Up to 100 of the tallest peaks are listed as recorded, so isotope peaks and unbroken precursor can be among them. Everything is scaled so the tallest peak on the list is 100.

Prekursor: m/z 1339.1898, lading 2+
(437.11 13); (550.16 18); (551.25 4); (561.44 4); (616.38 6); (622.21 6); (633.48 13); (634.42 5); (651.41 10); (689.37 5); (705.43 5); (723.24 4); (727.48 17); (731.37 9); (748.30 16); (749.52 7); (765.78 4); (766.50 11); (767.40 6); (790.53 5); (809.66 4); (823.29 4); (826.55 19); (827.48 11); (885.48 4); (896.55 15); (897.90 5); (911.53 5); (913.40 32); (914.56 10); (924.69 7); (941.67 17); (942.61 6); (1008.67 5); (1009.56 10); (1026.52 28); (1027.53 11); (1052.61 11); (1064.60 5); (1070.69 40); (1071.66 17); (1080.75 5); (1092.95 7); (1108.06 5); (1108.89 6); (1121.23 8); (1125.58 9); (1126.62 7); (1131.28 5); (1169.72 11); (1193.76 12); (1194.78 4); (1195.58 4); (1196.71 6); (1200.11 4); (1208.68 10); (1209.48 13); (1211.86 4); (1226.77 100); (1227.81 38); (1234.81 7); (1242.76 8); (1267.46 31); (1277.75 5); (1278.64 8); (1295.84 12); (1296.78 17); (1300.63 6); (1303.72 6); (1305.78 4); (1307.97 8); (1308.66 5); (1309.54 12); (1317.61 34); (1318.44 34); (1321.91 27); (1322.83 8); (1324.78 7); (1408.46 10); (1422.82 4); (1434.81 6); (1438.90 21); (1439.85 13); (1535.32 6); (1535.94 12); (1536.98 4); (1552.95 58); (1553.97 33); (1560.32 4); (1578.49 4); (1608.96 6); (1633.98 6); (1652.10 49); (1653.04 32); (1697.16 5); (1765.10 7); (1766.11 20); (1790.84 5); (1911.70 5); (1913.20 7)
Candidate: [Carbamyl]-TYELTDFIVNVLGVEDVGATLHTK 0.85
Formula: C120H189N29O40 | Error: +0.1 ppm | Explained intensity: 60% | Bonds covered: 14 of 23 | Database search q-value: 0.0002 | Measured neutral mass: 2676.365 Da
Fragment ions: 633.48 b5-H2O, 634.42 b5-H2O 13C, 651.41 b5, 727.48 y7, 748.30 b6-H2O, 766.50 b6, 767.40 b6 13C, 826.55 y8, 827.48 y8 13C, 885.48 a7, 913.40 b7, 914.56 b7 13C, 941.67 y9, 942.61 y9 13C, 1008.67 b8-H2O, 1009.56 b8-NH3, 1026.52 b8, 1027.53 b8 13C, 1052.61 y10-H2O, 1070.69 y10, 1071.66 y10 13C, 1121.23 y21++, 1125.58 b9, 1126.62 b9 13C, 1169.72 y11, 1208.68 y12-H2O, 1226.77 y12, 1227.81 y12 13C, 1267.46 y23++, 1434.81 b12-NH3, 1438.90 y14, 1439.85 y14 13C, 1535.94 y15-NH3, 1536.98 y15-NH3 13C, 1552.95 y15, 1553.97 y15 13C, 1633.98 y16-H2O, 1652.10 y16, 1653.04 y16 13C, 1765.10 y17

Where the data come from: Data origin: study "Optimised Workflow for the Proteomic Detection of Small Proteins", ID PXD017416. Species: Bacillus subtilis subsp. subtilis str. 168. Conditions of this sample: strain: 168 trp+; material: cells; extract: Lys-C digest; method: LTQ Orbitrap Elite, CID. Ions fragmented via CID. MS2 resolution: low (0.5 m/z tolerance).